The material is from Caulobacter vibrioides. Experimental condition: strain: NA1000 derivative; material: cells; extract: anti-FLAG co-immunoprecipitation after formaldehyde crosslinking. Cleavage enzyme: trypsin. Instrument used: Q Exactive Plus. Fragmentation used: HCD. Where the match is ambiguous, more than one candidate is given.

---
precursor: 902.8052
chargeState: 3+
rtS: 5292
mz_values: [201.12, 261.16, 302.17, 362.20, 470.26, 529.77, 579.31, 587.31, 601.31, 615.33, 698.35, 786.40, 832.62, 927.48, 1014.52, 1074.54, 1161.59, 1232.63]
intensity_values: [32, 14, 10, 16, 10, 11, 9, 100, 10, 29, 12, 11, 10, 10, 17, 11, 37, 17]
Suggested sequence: TVTPTTAVTDAVAFVAFLDAQPQTNK [90%]
Molecular formula: C121H192N30O40
Monoisotopic mass: 2705.3912 Da
Cleavages seen: 10 of 25
Observed mass: 2705.394 Da
Residues the ladder does not order: T1-V2, P4-T6, A7-V15, L18-D19, A20-Q21, P22-Q23, N25-K26
Peak annotations: 261.16 is y2 +NK, 362.20 is y3 +T, 587.31 is y5 +PQ, 786.40 is y7 +AQ, 1014.52 is y9 +LD, 1161.59 is y10 +F, 1232.63 is y11 +A, 201.12 is b2 +TV, 302.17 is b3 +T, 601.31 is b6 +PTT, 698.35 is y6-NH3, 470.26 is internal PTTAV